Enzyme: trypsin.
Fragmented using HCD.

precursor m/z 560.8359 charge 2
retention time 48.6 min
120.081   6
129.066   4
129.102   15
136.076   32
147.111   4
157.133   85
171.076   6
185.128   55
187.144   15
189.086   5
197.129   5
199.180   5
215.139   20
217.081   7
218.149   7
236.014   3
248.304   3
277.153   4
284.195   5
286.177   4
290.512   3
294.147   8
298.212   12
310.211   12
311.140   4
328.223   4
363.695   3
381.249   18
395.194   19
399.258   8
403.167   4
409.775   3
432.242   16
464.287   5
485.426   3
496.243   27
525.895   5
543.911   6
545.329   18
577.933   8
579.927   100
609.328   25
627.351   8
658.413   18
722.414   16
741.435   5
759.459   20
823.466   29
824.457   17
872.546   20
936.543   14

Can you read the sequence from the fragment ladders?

Precursor neutral mass is 1119.657 Da (m/z 560.8359, charge state 2+).

y ladder, starting at 19.018 for water plus a proton, read from the C-terminus:
y1 147.111: +128.093 = K
y2 294.147: +147.036 = M(+15.99)
y3 395.194: +101.047 = T
y4 496.243: +101.049 = T
y5 609.328: +113.085 = L/I
y6 722.414: +113.086 = L/I
y7 823.466: +101.052 = T
y8 936.543: +113.077 = L/I
Gap between the last y ion and the whole peptide (MH+): 184.12 = a mass that would fit A + L/I

The b series is read from the N-terminus and starts from a proton (1.007):
b2 185.128: +184.121 = a mass that would fit A + L/I
b3 298.212: +113.084 = L/I
b4 399.258: +101.046 = T

That gives (184.121 Da)LTLLTTM[Oxidation]K; these steps do not settle the rest. L stands for leucine or isoleucine, which have the same mass.

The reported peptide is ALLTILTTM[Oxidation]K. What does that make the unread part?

- AL: calculated 184.121, observed 184.121
Total: 1119.657 Da calculated, 1119.657 Da from the precursor.

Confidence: very high
Assignments: 129.102 [y1-H2O], 147.111 [y1], 157.133 [a2], 185.128 [b2], 187.144 [int. LT-CO], 197.129 [int. LT-H2O], 215.139 [int. LT], 294.147 [y2], 298.212 [b3], 310.211 [int. LLT-H2O], 328.223 [int. LLT], 381.249 [b4-H2O], 395.194 [y3], 399.258 [b4], 432.242 [y4-CH4SO], 496.243 [y4], 545.329 [y5-CH4SO], 609.328 [y5], 658.413 [y6-CH4SO], 722.414 [y6], 759.459 [y7-CH4SO], 823.466 [y7], 872.546 [y8-CH4SO], 936.543 [y8]